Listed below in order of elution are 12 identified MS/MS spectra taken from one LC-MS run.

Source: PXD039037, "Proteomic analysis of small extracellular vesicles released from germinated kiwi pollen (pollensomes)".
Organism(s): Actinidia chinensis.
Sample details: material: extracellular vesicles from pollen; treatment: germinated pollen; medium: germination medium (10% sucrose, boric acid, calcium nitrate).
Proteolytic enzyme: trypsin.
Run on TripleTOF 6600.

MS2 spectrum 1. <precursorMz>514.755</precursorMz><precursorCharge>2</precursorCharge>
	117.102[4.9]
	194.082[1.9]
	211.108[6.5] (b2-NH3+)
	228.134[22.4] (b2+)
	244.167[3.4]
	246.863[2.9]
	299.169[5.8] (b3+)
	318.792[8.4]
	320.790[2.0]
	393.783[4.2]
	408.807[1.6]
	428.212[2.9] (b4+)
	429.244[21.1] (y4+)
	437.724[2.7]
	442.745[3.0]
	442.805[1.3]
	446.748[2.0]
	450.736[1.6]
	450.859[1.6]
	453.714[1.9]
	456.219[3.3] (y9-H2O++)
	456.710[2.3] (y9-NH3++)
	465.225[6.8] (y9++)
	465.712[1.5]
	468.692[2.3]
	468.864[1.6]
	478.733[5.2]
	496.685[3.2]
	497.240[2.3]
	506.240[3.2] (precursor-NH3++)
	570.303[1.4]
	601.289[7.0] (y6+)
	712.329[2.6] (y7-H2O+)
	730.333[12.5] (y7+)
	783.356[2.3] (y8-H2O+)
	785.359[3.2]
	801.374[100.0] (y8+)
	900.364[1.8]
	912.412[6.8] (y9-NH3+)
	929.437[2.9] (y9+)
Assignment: VQAEGDPNAK - 99%

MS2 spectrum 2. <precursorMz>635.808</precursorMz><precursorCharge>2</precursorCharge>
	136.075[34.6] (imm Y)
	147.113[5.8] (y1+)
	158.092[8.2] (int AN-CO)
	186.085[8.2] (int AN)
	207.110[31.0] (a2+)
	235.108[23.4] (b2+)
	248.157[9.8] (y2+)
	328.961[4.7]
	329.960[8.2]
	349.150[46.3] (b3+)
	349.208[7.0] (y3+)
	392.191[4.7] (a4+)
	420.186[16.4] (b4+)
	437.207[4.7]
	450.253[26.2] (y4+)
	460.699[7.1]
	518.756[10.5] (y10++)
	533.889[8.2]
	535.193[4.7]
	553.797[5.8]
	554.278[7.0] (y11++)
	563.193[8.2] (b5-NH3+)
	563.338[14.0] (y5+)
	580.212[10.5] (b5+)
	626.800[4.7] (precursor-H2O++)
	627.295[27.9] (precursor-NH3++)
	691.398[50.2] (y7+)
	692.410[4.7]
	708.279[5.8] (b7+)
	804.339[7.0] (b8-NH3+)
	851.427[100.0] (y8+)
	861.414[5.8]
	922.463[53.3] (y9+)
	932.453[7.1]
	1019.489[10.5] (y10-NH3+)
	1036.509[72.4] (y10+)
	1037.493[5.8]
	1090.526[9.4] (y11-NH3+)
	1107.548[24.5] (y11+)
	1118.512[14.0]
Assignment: YANAC[+57.0215]GAITTTK - 99%

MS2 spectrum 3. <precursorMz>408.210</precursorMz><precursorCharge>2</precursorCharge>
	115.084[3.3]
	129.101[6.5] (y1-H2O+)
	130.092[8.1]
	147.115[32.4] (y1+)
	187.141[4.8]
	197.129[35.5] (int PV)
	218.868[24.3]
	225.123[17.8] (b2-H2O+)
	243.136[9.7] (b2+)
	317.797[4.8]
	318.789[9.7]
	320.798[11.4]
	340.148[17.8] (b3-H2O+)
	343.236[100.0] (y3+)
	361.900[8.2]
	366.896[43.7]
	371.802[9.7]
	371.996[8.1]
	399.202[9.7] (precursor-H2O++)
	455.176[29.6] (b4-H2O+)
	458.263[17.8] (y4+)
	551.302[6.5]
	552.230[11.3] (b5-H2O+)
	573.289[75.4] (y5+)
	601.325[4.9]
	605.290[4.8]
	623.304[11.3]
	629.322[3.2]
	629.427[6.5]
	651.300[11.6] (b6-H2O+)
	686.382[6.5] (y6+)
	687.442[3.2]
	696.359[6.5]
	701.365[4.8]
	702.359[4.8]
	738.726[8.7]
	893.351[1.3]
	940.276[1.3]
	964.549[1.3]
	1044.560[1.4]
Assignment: ELDDPVK - 99%

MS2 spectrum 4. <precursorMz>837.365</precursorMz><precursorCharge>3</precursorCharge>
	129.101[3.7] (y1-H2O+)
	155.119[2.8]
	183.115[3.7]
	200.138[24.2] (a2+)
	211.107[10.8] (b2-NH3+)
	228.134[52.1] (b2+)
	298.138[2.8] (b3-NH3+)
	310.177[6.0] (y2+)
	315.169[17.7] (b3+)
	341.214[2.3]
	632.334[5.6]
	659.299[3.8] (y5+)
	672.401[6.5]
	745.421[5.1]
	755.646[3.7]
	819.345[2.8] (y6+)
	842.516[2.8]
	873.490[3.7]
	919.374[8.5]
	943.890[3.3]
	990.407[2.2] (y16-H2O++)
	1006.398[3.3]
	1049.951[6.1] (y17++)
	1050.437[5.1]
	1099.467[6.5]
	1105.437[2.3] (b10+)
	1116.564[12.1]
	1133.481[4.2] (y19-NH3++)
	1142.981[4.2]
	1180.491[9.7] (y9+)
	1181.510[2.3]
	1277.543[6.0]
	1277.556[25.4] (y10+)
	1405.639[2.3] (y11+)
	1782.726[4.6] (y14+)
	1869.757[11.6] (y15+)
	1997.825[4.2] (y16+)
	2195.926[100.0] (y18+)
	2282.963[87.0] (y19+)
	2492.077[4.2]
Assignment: NLSPTQSGC[+57.0215]C[+57.0215]KPPTYC[+57.0215]GYEYK - 99%

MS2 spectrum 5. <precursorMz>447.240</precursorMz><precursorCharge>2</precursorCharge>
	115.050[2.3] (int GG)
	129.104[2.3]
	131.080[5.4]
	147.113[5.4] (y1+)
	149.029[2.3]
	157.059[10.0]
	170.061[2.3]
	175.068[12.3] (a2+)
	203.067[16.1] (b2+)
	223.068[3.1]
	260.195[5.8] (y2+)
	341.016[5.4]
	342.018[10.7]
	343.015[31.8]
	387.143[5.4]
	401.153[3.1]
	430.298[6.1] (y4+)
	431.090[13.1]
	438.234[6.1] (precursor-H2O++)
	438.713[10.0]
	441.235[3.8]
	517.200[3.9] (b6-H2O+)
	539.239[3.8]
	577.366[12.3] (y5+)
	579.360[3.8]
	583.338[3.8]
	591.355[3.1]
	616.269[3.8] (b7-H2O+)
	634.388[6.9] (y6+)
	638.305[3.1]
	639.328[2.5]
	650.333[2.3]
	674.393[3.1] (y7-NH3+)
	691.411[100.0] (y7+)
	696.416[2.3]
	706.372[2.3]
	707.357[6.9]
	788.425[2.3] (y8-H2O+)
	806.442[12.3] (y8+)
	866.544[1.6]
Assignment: SDGGFAVIK - 99%

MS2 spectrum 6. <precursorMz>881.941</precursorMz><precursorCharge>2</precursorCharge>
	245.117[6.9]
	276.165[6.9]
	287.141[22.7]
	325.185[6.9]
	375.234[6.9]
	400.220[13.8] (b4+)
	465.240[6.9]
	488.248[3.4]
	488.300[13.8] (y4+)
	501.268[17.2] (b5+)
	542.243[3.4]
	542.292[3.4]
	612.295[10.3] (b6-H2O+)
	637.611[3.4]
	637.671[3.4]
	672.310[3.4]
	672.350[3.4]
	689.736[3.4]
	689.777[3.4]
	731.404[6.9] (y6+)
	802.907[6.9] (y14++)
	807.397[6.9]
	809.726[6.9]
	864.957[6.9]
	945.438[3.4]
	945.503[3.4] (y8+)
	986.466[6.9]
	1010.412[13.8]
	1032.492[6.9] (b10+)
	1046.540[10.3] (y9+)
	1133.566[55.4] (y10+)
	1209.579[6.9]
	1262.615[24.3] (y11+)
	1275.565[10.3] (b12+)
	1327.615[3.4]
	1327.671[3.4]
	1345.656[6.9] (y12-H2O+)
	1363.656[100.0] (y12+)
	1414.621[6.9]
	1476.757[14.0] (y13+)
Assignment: SAQITESTDVNELVEK - 99%

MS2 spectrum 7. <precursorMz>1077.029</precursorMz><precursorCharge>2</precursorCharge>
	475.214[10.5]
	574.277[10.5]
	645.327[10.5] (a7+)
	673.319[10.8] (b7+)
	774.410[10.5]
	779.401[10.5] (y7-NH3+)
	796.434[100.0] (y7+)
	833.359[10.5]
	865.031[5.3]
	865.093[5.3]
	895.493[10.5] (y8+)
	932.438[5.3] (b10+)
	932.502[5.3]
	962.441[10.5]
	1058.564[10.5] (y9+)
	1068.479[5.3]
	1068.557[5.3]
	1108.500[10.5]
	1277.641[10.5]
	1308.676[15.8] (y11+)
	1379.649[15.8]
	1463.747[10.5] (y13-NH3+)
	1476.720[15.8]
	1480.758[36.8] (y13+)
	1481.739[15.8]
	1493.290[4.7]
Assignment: NSSDVGITASYYVPNNPVQK - 90%

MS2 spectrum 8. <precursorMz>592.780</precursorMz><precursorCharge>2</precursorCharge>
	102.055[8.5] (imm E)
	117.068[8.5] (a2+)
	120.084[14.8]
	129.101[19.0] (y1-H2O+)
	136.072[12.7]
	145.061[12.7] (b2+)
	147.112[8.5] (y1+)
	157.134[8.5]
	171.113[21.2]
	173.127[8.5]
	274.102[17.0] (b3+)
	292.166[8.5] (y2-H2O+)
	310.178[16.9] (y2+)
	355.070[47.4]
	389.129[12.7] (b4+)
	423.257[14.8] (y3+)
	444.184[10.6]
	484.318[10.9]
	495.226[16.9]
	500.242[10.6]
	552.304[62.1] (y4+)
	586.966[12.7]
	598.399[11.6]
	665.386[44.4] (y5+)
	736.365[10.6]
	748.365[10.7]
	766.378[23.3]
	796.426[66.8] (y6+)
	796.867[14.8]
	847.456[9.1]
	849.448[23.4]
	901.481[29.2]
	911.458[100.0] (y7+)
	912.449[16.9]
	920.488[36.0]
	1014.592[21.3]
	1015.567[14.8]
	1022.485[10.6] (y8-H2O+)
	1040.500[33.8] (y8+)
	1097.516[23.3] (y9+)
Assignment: SGEDMIELYK - 99%

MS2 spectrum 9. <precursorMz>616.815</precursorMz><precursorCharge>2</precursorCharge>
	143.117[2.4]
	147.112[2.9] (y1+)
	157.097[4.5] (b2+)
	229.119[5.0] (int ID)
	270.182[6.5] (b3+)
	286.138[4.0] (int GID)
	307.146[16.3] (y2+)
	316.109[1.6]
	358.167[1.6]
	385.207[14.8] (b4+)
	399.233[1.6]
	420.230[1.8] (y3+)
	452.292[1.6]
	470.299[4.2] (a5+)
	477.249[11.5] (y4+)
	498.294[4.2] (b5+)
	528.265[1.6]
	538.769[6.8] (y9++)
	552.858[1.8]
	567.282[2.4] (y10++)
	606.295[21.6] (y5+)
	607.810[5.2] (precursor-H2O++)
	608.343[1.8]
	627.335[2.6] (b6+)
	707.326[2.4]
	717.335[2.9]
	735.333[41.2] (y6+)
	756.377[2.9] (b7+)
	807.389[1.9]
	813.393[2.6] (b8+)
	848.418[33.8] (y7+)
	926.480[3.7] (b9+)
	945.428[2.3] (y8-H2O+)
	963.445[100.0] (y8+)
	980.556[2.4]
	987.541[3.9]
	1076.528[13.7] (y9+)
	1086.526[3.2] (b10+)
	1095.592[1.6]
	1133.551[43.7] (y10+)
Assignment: VGIDLEEGIC[+57.0215]K - 99%

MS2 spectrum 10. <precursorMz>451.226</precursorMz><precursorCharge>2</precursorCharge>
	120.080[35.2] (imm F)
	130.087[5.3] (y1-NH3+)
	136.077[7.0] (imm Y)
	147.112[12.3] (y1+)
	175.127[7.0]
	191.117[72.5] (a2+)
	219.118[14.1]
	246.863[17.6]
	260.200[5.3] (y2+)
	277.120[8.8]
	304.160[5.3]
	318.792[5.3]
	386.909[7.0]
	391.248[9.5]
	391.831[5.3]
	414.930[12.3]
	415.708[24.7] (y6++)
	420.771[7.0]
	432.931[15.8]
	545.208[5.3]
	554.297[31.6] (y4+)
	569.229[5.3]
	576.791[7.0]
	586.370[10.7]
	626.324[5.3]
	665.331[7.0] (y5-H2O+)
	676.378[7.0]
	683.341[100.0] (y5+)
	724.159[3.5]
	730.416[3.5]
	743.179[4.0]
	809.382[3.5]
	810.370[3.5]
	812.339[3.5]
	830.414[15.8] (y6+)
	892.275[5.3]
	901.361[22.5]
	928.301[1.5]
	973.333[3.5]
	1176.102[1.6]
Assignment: AFEYMLK - 98%

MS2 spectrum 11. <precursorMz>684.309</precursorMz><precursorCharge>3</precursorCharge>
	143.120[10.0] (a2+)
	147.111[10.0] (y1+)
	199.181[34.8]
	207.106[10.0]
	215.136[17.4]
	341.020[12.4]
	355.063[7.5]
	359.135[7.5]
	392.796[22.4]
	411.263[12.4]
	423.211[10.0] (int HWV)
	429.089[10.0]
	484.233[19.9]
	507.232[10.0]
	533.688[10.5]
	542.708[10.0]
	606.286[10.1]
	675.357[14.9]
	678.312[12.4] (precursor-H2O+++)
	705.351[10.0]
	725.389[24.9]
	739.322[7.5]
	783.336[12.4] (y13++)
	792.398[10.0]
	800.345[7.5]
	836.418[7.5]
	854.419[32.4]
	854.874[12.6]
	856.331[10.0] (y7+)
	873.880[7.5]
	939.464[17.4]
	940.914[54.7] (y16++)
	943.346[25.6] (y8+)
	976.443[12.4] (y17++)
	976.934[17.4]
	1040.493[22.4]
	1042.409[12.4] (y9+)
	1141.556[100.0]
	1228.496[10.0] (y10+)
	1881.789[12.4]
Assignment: VASDLLSHWVSSSC[+57.0215]DMEK - 90%

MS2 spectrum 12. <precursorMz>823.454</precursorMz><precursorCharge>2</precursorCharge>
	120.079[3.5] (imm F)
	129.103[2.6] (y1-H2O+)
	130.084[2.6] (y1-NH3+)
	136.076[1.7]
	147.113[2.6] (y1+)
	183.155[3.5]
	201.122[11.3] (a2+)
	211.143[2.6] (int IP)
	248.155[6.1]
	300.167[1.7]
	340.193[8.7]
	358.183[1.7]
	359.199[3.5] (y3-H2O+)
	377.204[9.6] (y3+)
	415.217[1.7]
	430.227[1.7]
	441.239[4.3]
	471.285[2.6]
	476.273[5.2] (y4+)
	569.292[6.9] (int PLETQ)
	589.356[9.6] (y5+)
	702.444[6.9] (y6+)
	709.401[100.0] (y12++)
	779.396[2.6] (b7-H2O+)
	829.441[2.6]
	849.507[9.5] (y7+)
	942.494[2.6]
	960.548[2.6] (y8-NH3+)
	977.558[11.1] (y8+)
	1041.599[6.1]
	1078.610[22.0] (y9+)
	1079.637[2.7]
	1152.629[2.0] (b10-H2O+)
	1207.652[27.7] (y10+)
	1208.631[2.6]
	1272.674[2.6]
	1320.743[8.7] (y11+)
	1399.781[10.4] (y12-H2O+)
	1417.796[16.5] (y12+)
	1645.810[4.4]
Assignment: DIPLETQFLLVETK - 99%